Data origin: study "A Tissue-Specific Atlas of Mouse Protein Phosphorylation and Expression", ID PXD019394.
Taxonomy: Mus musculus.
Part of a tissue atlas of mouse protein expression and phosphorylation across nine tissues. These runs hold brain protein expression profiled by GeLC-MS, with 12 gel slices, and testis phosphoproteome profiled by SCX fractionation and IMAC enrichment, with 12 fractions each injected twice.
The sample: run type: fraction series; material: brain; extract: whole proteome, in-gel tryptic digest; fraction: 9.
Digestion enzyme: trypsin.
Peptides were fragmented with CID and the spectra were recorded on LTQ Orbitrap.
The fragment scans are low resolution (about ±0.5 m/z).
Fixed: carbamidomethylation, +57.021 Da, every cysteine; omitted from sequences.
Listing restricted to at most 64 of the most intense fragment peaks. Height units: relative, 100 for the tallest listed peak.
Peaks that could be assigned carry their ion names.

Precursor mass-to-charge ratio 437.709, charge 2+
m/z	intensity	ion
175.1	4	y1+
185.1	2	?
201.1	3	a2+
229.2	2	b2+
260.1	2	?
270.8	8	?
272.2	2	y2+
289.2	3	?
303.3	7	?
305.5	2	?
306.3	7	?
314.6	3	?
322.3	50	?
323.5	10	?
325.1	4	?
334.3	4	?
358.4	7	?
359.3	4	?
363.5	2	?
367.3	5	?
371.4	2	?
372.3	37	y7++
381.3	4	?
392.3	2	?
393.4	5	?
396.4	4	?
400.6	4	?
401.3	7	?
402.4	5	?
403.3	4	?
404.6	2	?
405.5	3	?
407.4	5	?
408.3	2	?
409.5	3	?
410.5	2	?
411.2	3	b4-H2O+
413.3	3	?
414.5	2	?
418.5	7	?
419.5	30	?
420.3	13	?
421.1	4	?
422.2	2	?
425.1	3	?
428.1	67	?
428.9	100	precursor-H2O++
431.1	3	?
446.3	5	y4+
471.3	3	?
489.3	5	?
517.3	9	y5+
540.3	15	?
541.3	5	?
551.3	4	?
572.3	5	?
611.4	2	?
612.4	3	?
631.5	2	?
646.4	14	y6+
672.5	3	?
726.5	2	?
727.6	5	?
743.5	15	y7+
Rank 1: MPEASSPR (99%)
PTMs: none
Matched intensity: 35%
Backbone bonds with an ion: 6 of 7
From protein: Monoglyceride lipase (Mgll, O35678)
Observed mass: 873.403 Da
Order taken from the database: none